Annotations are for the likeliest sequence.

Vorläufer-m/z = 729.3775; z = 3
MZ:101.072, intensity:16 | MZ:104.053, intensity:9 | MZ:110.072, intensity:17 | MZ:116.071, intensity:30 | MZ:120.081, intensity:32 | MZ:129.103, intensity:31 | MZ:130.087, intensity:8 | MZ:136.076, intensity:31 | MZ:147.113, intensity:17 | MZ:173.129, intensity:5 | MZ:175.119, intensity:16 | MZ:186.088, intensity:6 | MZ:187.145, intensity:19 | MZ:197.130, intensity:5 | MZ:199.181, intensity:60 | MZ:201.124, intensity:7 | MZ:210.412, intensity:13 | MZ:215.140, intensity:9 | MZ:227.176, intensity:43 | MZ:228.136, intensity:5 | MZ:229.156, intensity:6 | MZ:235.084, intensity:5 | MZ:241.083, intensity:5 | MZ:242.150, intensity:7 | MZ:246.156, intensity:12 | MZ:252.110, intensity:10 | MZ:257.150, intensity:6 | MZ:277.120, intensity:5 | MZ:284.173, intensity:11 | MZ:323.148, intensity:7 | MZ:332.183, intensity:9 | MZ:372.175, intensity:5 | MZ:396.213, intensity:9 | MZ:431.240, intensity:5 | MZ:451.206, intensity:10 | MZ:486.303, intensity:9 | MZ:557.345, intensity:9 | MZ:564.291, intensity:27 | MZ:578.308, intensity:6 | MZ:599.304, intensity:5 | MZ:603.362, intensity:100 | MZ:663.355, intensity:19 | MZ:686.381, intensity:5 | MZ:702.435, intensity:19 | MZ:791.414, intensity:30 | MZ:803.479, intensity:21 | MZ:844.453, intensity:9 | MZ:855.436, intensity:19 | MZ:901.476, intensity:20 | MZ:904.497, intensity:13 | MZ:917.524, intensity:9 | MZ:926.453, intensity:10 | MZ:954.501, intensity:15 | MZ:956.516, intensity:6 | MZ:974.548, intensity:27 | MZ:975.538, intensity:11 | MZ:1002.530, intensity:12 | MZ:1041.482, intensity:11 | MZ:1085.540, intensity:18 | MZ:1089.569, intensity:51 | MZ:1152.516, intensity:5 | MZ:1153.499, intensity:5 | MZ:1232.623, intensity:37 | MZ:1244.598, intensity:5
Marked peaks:
* 147.113 = y1
* 284.173 = y2
* 431.240 = y3
* 578.308 = y4
* 926.453 = y7
* 1041.482 = y8
* 252.110 = b2
* 323.148 = b3
* 451.206 = b4
* 564.291 = b5
* 663.355 = b6
* 332.183 = b6^2+
* 791.414 = b7
* 396.213 = b7^2+
* 904.497 = b8
* 129.103 = y1-H2O
* 130.087 = y1-NH3
* 1152.516 = y9-NH3
* 235.084 = b2-NH3
* 101.072 = imm(Q)
* 110.072 = imm(H)
* 120.081 = imm(F)
* 136.076 = imm(Y)
Leading candidate: NHAQIVQLLQDGQYFFHK
Probability: 99%
Molecular formula: C101H148N28O27
Theoretical neutral mass: 2185.1069 Da
Protein's organism: Bacillus subtilis
Precursor neutral mass: 2185.111 Da

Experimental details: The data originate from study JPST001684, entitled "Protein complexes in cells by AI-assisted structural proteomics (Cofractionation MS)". In terms of species, the sample is from Bacillus subtilis subsp. subtilis str. 168. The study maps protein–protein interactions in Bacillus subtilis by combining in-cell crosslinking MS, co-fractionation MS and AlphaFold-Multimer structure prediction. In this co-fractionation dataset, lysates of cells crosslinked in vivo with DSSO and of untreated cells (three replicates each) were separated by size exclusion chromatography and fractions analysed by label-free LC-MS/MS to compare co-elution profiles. The enzyme used for digestion was trypsin. Mass spectrometer: Q Exactive.